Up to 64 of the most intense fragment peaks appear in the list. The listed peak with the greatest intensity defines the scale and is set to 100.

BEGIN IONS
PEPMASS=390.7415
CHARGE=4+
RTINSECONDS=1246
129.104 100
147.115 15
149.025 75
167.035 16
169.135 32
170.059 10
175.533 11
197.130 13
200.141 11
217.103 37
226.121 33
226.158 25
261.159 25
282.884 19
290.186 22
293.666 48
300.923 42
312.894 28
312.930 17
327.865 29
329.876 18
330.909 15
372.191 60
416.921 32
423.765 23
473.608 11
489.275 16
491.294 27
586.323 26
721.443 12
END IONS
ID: PQKPKPVAKPVENK (near certain, 99%)
Mods: none | Chemical formula: C71H122N20O19 | Calculated monoisotopic mass: 1558.9195 Da | Backbone bonds with an ion: 7 of 13 | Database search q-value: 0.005 | Protein: Translation initiation factor IF-2 (infB, A0A9Q3SXT9) | Precursor neutral mass: 1558.937 Da | Termini: one end was not made by the enzyme
Identified fragments: y1-H2O = 129.104; y1 = 147.115; b2 = 226.121; y2 = 261.159; b5 2+ = 290.186; y5 2+ = 293.666; y9 3+ = 327.865; y3-H2O = 372.191; b8 2+ = 423.765; y4 = 489.275; y9 2+ = 491.294; y5 = 586.323

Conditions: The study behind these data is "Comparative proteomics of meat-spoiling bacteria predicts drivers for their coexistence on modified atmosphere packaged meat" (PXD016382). Experimental condition: material: bacterial cells; medium: meat simulation medium; time: exponential growth phase. Protein cleavage by trypsin. Instrument: Q Exactive HF-X (fragmentation by HCD).